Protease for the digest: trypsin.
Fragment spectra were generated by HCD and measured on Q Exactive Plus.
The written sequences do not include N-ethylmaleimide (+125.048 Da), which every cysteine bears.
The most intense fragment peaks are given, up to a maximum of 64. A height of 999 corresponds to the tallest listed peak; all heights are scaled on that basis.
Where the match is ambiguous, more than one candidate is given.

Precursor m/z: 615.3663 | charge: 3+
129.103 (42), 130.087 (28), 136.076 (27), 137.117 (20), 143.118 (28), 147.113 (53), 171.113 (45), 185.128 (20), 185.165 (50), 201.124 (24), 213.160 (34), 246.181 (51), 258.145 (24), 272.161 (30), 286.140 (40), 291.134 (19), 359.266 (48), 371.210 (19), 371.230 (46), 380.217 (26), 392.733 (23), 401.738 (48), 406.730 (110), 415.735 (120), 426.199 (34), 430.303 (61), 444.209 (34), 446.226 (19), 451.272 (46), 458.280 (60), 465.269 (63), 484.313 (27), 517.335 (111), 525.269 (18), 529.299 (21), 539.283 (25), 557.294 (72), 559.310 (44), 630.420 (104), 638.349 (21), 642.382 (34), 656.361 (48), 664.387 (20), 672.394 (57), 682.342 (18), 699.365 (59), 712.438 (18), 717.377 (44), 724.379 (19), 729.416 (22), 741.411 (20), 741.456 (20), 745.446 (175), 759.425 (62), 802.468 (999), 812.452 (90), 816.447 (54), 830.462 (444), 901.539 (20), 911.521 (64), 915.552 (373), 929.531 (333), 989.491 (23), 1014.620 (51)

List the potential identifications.
TSKEILSAVLGDLSALVK [99%]

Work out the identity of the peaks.
y1 147.113, y2 246.181, y3 359.266, y4 430.303, y5 517.335, y6 630.420, y7 745.446, y8 802.468, y8 2+ 401.738, y9 915.552, y9 2+ 458.280, y10 1014.620, b4 446.226, b5 559.310, b6 672.394, b7 759.425, b7 2+ 380.217, b8 830.462, b8 2+ 415.735, b9 929.531, b9 2+ 465.269, y1-H2O 129.103, y1-NH3 130.087, y8-H2O 2+ 392.733, b7-H2O 741.411, b7-H2O 2+ 371.210, b8-H2O 812.452, b8-H2O 2+ 406.730, b9-H2O 911.521, a9 901.539, AV-CO internal 143.118, AV internal 171.113, AL internal 185.128, VL-CO internal 185.165, LS internal 201.124, VL internal 213.160, KE internal 258.145, LSA internal 272.161, LGD internal 286.140, KEI internal 371.230, KEIL internal 484.313

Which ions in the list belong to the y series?
y1, y2, y3, y4, y5, y6, y7, y8, y9 and y10.